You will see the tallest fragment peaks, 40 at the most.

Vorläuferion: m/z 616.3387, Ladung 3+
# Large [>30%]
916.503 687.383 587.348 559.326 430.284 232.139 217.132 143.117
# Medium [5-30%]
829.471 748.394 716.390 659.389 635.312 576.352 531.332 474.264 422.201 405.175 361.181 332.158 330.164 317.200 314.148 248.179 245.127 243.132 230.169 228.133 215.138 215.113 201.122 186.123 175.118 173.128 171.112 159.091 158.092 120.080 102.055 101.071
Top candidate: [+229.1629]-SLEQPFSIELIEGR
Confidence in the match: very strong, 99%
Modifications: a TMT 6/10/11-plex tag on the N-terminus; Molecular formula: C80[13C]4H136N19[15N]O26; Calculated monoisotopic mass: 1846.0039 Da; Precursor mass error: -5.2 ppm; Intensity explained: 80%; Bond coverage: 12 of 13; Observed mass: 1845.994 Da; Termini: one end was not made by the enzyme; Residues whose order the peaks leave open: P5-F6
Peak annotations: 101.071 [Q immonium] | 102.055 [E immonium] | 120.080 [F immonium] | 158.092 [y1-NH3] | 173.128 [int(SI-CO)] | 175.118 [y1] | 201.122 [int(SI)] | 215.113 [y2-NH3] | 215.138 [int(LE-CO)] | 217.132 [int(PF-CO)] | 230.169 [intact tag] | 232.139 [y2] | 243.132 [int(LE)] | 245.127 [int(PF)] | 314.148 [int(PFS-H2O)] | 317.200 [b1] | 330.164 [int(SIE)] | 332.158 [int(PFS)] | 361.181 [y3] | 430.284 [b2] | 474.264 [y4] | 531.332 [a3] | 559.326 [b3] | 587.348 [y5] | 659.389 [a4] | 687.383 [b4] | 716.390 [y6] | 829.471 [y7] | 916.503 [y8]

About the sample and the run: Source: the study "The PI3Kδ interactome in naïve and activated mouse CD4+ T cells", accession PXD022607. In terms of species, the sample is from Mus musculus. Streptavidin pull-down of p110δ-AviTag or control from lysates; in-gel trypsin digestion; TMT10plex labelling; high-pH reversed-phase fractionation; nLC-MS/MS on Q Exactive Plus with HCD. Sample conditions: material: CD4+ T cell blasts; extract: streptavidin affinity purification; mixed: p110δ-AviTag vs control pull-down, unstimulated vs TCR-stimulated. The protein sample was treated with trypsin for digestion. Fragmentation was carried out by HCD, with Q Exactive Plus as the instrument.